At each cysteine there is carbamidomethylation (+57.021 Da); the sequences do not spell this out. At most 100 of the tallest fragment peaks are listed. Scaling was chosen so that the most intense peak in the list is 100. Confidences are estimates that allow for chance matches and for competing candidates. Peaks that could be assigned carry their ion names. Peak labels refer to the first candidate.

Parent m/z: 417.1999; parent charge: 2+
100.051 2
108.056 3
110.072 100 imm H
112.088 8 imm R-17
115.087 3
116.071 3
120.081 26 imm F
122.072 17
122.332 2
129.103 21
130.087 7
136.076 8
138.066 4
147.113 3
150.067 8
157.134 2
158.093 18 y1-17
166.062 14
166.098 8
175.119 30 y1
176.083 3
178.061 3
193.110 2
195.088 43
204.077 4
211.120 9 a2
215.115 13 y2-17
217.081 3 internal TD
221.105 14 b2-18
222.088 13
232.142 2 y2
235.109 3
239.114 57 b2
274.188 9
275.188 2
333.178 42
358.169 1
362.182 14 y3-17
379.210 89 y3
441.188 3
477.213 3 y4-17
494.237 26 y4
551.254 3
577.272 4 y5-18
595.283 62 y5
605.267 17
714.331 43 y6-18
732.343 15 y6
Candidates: {"THTDFGR": "secure"}
Modified residues: none
Molecular formula: C35H52N12O12
Theoretical neutral mass: 832.3828 Da
Matched intensity: 68%
Cleavages seen: 6 of 6
Precursor neutral mass: 832.385 Da

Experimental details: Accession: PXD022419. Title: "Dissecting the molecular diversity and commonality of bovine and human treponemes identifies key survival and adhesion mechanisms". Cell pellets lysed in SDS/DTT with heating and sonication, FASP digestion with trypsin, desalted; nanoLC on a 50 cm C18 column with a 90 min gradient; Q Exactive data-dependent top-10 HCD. Conditions of this sample: material: cell pellet. The digestion used trypsin. Measured on Q Exactive.